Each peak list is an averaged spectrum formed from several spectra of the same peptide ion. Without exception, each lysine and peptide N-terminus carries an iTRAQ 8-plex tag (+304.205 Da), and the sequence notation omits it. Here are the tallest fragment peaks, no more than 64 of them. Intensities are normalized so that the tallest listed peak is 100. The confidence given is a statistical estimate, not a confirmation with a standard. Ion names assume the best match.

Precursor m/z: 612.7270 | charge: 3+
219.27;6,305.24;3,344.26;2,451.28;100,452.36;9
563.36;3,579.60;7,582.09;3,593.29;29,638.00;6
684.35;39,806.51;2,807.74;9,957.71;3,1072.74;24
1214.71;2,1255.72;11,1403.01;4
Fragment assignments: y1 451.28, y1 M+1 452.36, b8²⁺ 593.29, b10-H2O²⁺ 684.35, b6 957.71, b7 1072.74
Best hit: VLVLLDDLSLK
Probability: 0.90
Mods: only the fixed ones | Calculated mass: 1835.1593 Da | Intensity explained: 78% | Protein: Dolichyl-diphosphooligosaccharide--protein glycosyltransferase 48 kDa subunit (OST48, Q944K2) | Species: Arabidopsis thaliana

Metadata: Organism(s): Arabidopsis thaliana. Which fragmentation method? CID. Fragment m/z values are accurate only to about 0.5.